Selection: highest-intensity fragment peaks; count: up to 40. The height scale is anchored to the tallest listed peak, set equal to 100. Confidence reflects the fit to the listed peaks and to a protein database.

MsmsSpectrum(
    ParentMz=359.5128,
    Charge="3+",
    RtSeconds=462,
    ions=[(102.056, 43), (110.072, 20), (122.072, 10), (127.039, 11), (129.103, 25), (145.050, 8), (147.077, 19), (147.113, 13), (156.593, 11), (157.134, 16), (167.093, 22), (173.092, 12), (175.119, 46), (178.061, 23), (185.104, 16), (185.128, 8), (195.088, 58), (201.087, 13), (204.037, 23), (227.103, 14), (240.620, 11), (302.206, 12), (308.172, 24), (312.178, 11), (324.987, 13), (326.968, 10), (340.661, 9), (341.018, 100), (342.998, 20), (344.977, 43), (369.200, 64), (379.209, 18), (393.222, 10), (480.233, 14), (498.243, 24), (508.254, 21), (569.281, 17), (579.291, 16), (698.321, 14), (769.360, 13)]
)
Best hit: GHLAEAEGHR - high, 99%
Modified residues: none
Elemental formula: C44H69N17O15
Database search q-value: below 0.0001
Source protein: BCL11 transcription factor A (BCL11A, Q9H165)
Protein positions: 573-582
Neutral mass: 1075.517 Da
Annotation: immonium E 102.056; immonium H 110.072; y2^2 156.593; int(LA-CO) 157.134; a2 167.093; int(AE-CO) 173.092; y1 175.119; y3^2 185.104; int(LA) 185.128; b2 195.088; int(AE) 201.087; y4-H2O^2 240.620; b3 308.172; y2 312.178; y6-H2O^2 340.661; y3 369.200; b4 379.209; y4-H2O 480.233; y4 498.243; b5 508.254; y5 569.281; b6 579.291; y6 698.321; y7 769.360

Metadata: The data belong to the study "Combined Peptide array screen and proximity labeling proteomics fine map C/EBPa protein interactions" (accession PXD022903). The sample originates from Homo sapiens. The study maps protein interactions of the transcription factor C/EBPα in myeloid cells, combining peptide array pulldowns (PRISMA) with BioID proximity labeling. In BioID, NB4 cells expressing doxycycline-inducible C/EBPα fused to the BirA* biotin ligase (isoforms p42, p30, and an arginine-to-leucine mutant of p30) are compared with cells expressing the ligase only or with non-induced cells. Conditions of this sample: strain: NB4; material: cells; extract: neutravidin pulldown of biotinylated proteins; method: BioID, label-free DDA, Q Exactive HF-X. The proteins had been digested by trypsin. Tandem mass spectra were obtained by HCD.